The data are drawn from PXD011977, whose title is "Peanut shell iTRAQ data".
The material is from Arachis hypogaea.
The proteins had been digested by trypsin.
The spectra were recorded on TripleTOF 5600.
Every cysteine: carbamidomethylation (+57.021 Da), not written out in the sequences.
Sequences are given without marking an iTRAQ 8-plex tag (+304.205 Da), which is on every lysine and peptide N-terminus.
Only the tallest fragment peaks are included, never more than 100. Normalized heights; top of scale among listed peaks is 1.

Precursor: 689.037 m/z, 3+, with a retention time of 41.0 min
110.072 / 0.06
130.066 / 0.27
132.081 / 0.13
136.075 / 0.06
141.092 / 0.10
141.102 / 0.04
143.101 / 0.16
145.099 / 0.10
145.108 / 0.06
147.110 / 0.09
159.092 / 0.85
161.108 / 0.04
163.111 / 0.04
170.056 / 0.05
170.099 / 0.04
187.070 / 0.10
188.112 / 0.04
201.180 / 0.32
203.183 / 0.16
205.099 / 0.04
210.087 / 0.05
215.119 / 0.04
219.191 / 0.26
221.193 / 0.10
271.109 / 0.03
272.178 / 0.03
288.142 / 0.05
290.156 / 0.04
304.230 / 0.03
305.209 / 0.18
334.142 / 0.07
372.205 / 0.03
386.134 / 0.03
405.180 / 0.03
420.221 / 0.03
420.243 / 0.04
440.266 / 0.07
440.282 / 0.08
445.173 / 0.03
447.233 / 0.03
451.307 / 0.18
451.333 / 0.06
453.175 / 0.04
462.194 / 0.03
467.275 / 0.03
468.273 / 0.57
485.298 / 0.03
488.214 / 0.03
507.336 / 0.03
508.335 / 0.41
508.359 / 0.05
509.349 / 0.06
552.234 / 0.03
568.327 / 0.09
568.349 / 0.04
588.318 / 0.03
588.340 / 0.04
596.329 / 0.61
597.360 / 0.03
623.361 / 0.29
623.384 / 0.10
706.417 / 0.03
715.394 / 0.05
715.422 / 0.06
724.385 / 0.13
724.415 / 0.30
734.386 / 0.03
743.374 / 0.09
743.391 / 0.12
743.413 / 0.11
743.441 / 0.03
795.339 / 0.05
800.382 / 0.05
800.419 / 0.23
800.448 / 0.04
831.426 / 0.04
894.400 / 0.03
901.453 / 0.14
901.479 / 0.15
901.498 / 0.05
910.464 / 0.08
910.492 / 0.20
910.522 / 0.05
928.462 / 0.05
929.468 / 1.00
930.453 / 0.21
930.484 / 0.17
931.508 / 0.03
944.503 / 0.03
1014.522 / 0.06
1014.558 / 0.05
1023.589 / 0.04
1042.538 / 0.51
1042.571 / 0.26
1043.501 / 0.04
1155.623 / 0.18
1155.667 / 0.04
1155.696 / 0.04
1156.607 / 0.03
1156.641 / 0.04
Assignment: YQFGELLWTDGK (50%) or YQFGELIWTDGK (50%)
The sequence fits with Ile and with Leu.
Observed mass: 2064.089 Da
What each peak is for the first candidate:
y1	451.307
y2	508.335
y3	623.361
y4	724.415
y5	910.492
y6	1023.589
b1	468.273
b2	596.329
b3	743.413
b4	800.419
b5	929.468
b6	1042.538
b7	1155.623
y4-H2O	706.417
y5-NH3++	447.233
a1	440.282
a2	568.349
a3	715.394
int(GE)	187.070
int(QFGE)	462.194
immonium Y	136.075
immonium W	159.092
whole tag	305.209